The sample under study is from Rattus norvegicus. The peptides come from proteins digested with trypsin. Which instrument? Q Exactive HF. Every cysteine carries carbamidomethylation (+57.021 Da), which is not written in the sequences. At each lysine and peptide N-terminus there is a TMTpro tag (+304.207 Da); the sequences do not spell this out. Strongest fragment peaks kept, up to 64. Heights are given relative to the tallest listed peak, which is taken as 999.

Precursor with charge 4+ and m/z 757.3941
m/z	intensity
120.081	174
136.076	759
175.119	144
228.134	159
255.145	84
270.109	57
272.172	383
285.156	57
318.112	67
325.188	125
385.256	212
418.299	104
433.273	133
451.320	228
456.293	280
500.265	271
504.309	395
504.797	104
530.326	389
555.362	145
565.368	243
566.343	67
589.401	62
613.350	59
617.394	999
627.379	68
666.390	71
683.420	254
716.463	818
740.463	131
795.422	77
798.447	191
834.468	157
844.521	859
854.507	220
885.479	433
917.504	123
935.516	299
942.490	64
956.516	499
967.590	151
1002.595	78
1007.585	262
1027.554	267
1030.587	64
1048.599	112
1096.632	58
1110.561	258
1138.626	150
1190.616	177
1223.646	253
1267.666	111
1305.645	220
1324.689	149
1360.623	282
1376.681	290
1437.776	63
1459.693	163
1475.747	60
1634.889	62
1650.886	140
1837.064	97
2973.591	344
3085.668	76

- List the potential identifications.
  QALVQYMEGLNVADYAASDQVALPR (0.99)

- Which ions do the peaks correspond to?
  y1: 175.119
y2: 272.172
y3: 385.256
y4: 456.293
y5: 555.362
y6: 683.420
y7: 798.447
y8: 885.479
y9: 956.516
y10: 1027.554
y11: 1190.616
y12: 1305.645
y13: 1376.681
y14: 1475.747
b1: 433.273
b2: 504.309
b3: 617.394
b4: 716.463
b5: 844.521
b6: 1007.585
b7: 1138.626
b8: 1267.666
b9: 1324.689
b10: 1437.776
b12: 1650.886
y2-NH3: 255.145
y6-NH3: 666.390
a3: 589.401
internal-VQ: 228.134
internal-GLN: 285.156
internal-MEG: 318.112
imm. Y: 136.076